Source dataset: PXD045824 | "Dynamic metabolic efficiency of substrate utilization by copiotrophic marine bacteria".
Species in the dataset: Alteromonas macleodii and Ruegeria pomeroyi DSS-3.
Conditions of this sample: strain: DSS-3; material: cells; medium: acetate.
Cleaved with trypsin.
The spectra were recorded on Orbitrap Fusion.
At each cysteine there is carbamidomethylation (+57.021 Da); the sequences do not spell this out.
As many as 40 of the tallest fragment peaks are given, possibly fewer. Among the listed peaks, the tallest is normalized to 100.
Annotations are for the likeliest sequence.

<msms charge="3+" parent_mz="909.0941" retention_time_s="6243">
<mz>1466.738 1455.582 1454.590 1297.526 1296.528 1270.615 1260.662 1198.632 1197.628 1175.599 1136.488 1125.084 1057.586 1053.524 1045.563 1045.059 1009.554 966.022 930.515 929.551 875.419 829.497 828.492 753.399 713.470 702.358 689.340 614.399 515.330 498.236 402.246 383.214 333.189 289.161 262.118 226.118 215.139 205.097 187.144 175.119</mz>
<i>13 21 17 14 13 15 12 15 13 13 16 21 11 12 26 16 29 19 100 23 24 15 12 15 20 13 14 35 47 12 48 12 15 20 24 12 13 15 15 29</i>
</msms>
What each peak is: 175.119: y1, 289.161: y2, 402.246: y3, 498.236: b7-H2O, 515.330: y4, 614.399: y5, 702.358: y13++, 713.470: y6, 828.492: y7, 929.551: y8, 1057.586: y9, 1270.615: y25++
Sequences that fit:
1. GGASSGVFAGLNCGSGSSDQTDVVILNR, probability 90%
Modified residues: only the fixed ones
Precursor mass error: -6.2 ppm
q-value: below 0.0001
Taxon: Ruegeria pomeroyi
Stretches of unproven order: G1-A3, S4-S15, G16-D19
Likely interfering peptide: GFGVSACATCDGFFYR (2+), giving 205.097: b2, 262.118: b3, 689.340: y5, 1136.488: y9, 1454.590: y12